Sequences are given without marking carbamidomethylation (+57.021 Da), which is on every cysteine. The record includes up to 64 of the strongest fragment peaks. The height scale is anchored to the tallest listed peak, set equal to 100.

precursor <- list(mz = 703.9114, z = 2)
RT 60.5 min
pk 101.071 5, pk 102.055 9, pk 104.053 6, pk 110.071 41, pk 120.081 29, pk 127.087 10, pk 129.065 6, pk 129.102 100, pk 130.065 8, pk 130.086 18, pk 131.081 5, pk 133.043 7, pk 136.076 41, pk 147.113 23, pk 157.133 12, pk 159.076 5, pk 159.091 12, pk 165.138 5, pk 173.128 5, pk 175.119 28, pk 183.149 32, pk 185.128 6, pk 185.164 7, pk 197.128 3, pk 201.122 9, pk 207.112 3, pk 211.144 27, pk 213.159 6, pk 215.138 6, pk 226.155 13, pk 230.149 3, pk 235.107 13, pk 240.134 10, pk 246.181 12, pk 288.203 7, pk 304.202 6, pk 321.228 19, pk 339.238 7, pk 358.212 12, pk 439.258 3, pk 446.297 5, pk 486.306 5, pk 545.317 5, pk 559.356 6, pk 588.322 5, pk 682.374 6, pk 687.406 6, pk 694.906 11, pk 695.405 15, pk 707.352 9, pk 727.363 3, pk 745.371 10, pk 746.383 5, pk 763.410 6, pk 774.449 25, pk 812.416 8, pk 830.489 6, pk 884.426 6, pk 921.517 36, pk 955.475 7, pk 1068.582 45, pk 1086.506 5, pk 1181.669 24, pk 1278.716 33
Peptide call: KPLFFSQGTLLR
Confidence in the match: 0.99
Modifications: none
Formula: C67H107N17O16
Intensity explained: 38%
Bond coverage: 9 of 11
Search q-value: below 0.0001
Order not fixed by the main ion series: G8-L10
Ions assigned: [(101.071, "imm Q"), (120.081, "imm F"), (175.119, "y1"), (226.155, "b2"), (288.203, "y2"), (321.228, "b3-H2O"), (339.238, "b3"), (358.212, "internal-PLF"), (486.306, "b4"), (559.356, "y5"), (687.406, "y6"), (694.906, "prec-H2O++"), (695.405, "prec-NH3++"), (774.449, "y7"), (921.517, "y8"), (1068.582, "y9"), (1181.669, "y10"), (1278.716, "y11")]

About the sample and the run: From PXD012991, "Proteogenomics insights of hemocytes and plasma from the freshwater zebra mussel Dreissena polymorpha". Source species: Dreissena polymorpha. The peptides result from digestion with trypsin. Data were collected on Q Exactive.